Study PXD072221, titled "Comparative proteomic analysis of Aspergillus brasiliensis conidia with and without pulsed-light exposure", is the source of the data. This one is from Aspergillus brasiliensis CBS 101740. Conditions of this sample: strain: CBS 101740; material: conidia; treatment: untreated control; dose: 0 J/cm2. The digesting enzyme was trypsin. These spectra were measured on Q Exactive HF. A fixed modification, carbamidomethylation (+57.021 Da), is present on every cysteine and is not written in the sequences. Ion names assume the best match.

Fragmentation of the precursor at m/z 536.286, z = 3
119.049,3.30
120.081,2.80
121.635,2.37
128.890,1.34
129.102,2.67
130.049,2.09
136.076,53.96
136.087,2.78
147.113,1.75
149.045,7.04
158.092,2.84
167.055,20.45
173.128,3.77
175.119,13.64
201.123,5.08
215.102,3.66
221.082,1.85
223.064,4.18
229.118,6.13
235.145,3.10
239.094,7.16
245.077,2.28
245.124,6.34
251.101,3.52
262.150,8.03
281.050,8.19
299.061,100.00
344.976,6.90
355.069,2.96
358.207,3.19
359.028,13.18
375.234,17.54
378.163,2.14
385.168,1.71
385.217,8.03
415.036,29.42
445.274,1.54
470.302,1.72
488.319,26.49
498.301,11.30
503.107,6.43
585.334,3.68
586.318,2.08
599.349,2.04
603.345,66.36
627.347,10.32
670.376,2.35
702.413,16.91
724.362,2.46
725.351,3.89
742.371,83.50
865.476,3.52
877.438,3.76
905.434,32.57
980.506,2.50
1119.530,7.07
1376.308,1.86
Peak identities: y1 +R at 175.119, y2 +S at 262.150, y3 +I at 375.234, y4 +L at 488.319, y5 +D at 603.345, y6 +V at 702.413, y7 +Y at 865.476, y8 +D at 980.506, b3 +RVE at 385.217, b4 +L at 498.301, b5 +E at 627.347, b6 +D at 742.371, b7 +Y at 905.434, b9 +VD at 1119.530, y1-NH3 at 158.092, y2-NH3 at 245.124, y3-NH3 at 358.207, y5-H2O at 585.334, y5-NH3 at 586.318, b2-NH3 2+ at 120.081, b6-H2O at 724.362, b6-NH3 at 725.351, a5 at 599.349, a7 at 877.438, internal-IS-CO at 173.128, internal-IS at 201.123, internal-VD at 215.102, internal-VE at 229.118, internal-ED at 245.077, internal-DYV at 378.163, Imm-Y at 136.076
Candidate peptides:
  RVELEDYVDLISR [almost certain, 99%]
Modifications: none
Explained intensity: 64%
Bonds covered: 10 of 12
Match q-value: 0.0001
Protein: Fimbrin (ASPBRDRAFT_59044, A0A1L9U7G7)
Neutral mass: 1605.836 Da